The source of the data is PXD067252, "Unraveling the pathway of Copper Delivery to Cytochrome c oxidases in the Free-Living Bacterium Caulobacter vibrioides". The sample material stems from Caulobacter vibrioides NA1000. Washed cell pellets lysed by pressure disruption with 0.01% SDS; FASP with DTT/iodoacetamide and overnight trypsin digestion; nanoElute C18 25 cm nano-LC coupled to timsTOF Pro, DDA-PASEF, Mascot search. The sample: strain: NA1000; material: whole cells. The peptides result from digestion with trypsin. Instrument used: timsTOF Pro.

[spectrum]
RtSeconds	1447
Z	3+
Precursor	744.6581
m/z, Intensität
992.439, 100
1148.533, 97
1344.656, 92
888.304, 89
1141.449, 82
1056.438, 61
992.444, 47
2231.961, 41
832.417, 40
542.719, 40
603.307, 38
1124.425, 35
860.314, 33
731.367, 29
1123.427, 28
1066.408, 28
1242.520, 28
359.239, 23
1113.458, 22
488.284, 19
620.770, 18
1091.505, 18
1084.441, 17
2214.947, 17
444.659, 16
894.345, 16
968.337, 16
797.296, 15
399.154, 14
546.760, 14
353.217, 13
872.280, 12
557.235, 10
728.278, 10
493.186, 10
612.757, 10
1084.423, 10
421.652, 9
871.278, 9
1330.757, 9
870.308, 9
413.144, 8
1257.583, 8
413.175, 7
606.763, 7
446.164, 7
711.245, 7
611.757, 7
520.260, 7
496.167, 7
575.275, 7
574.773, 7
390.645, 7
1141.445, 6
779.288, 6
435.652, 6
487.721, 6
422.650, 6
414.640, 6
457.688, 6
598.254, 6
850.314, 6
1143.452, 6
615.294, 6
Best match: QC[+57.0215]HSNTC[+57.0215]PVGVC[+57.0215]TQDEALR 0.99
PTMs: carbamidomethylation on C2, carbamidomethylation on C7 and carbamidomethylation on C12 | Protein: Glutamate synthase [NADPH] large chain (gltB, A0A0H3CDU5) | Organism: Caulobacter vibrioides
Fragment assignments: y3 at 359.239, y4 at 488.284, y5 at 603.307, y6 at 731.367, y7 at 832.417, y8 at 992.444, y9 at 1091.505, y10 at 1148.533, y10++ at 574.773, y12 at 1344.656, b6 at 728.278, b7 at 888.304, b7++ at 444.659, b8++ at 493.186, b9 at 1084.423, b9++ at 542.719, b10 at 1141.449, b11++ at 620.770, y8-H2O++ at 487.721, y11-H2O++ at 615.294, b4-NH3 at 496.167, b6-NH3 at 711.245, b7-H2O at 870.308, b7-NH3 at 871.278, b7-H2O++ at 435.652, b8-NH3 at 968.337, b9-H2O at 1066.408, b10-H2O at 1123.427, b10-NH3 at 1124.425, b11-H2O++ at 611.757, a7 at 860.314, a9 at 1056.438, a10 at 1113.458, precursor at 2231.961, PVGV internal at 353.217, y10++ isotope at 575.275